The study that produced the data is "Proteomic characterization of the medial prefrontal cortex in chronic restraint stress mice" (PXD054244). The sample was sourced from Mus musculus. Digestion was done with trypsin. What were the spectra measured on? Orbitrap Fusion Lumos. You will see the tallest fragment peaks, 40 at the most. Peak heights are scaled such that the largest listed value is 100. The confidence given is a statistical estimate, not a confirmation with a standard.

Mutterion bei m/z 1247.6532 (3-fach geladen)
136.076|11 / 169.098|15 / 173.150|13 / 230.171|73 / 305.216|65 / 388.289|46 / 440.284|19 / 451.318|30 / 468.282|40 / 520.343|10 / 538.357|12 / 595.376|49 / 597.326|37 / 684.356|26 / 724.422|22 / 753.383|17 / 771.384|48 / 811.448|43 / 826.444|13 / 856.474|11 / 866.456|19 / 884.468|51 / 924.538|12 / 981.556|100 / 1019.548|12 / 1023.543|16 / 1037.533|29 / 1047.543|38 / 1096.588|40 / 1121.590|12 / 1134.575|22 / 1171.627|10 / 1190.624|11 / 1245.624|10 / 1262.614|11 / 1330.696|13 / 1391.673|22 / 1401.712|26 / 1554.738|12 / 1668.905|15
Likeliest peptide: (+304.21)-YESSLYSQEYSK(+304.21)PAVASFNGLSEGSK(+304.21) (fairly high)
Molecular formula: C149[13C]21H261N33[15N]6O54; Monoisotopic mass: 3739.9403 Da; Error: -0.7 ppm; From protein: Microtubule-associated protein 1B (Map1b, P14873); Residues: 1162-1187; Neutral mass: 3739.938 Da; Order not shown by the fragments: S11-K12, P13-A14, V15-N19
Labelled peaks: 136.076 imm(Y), 169.098 PA internal, 305.216 whole tag, 440.284 a1, 451.318 y1, 468.282 b1, 520.343 y2-H2O, 538.357 y2, 595.376 y3, 597.326 b2, 684.356 b3, 724.422 y4, 753.383 b4-H2O, 771.384 b4, 811.448 y5, 856.474 a5, 866.456 b5-H2O, 884.468 b5, 924.538 y6, 981.556 y7, 1019.548 a6, 1037.533 b12++, 1047.543 b6, 1121.590 b14++, 1134.575 b7, 1245.624 b8-NH3, 1262.614 b8, 1391.673 b9, 1554.738 b10